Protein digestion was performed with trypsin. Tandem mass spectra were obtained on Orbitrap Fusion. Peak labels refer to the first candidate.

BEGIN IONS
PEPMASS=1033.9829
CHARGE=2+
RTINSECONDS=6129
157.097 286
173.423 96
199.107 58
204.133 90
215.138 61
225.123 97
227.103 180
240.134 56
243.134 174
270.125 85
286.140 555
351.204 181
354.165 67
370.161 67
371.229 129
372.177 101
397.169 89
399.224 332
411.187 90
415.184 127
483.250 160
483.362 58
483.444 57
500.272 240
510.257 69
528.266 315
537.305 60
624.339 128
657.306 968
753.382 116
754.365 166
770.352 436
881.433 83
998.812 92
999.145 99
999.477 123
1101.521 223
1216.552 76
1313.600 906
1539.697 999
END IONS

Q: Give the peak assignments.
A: 204.133 y2 +GK, 351.204 y3 +F, 537.305 y5 +SV, 624.339 y6 +S, 753.382 y7 +E, 881.433 y8 +Q, 1101.521 y10 +GY, 1216.552 y11 +N(deam), 1313.600 y12 +P, 657.306 y12 2+, 1539.697 y14 +PE, 770.352 y14 2+, 157.097 b2 +GV, 286.140 b3 +E, 399.224 b4 +L, 528.266 b5 +E, 754.365 b7 +PE, 510.257 b5-H2O, 371.229 a4, 500.272 a5, 199.107 int. EP-CO, 215.138 int. EL-CO, 225.123 int. EL-H2O, 227.103 int. EP, 243.134 int. EL, 354.165 int. ELE-H2O, 372.177 int. ELE

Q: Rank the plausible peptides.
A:
* GVELEPEPN(deam)GYQESSVFGK, probability 99%

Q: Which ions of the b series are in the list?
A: b2, b3, b4, b5 and b7.

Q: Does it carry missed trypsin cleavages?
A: Missed sites: 0.